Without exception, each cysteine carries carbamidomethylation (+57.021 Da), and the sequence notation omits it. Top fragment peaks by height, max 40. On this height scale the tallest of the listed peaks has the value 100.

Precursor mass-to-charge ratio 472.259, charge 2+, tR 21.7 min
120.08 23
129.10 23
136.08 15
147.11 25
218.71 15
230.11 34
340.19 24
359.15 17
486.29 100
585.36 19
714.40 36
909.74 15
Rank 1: TQEVPLEK
Reliability: very strong, 99%
Calculated monoisotopic mass: 942.5022 Da | Bond coverage: 4 of 7 | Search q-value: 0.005 | Termini: one end was not made by the enzyme
Peak identities:
y1-H2O: 129.10
y1: 147.11
b2: 230.11
internal PLE: 340.19
b3: 359.15
y4: 486.29
y5: 585.36
y6: 714.40

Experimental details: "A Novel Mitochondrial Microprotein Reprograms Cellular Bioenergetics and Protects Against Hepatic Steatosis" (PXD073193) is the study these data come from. Species: Homo sapiens. Enzyme: trypsin. MS instrument: Orbitrap Exploris 480 | fragmentation: HCD.